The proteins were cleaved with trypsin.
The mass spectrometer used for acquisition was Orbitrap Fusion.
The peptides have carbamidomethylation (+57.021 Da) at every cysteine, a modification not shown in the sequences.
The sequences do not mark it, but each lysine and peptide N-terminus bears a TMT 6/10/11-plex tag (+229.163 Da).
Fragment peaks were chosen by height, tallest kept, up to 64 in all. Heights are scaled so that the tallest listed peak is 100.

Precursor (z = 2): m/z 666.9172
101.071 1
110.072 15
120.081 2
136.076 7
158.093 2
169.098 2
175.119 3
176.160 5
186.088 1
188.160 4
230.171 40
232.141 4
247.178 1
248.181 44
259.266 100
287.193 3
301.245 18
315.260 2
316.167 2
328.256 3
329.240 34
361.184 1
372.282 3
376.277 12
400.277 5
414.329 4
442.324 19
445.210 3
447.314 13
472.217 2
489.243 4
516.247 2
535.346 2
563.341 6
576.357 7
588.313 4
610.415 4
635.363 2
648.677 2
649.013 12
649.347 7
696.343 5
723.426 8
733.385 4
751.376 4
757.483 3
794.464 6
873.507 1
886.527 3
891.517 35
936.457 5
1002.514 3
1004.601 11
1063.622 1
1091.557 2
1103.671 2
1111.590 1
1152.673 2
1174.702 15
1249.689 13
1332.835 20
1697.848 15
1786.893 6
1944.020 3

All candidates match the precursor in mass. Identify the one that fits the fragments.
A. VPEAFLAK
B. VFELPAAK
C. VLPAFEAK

Candidate C.

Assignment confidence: 0.99
Ions assigned: 120.081 = immonium F, 230.171 = tag ion, 301.245 = a1+, 316.167 = int. PAF, 329.240 = b1+, 376.277 = y1+, 414.329 = a2+, 442.324 = b2+, 445.210 = int. PAFE, 447.314 = y2+, 516.247 = int. PAFEA, 576.357 = y3+, 610.415 = b4+, 723.426 = y4+, 757.483 = b5+, 794.464 = y5+, 873.507 = y6-H2O+, 886.527 = b6+, 891.517 = y6+, 1004.601 = y7+, 1332.835 = precursor+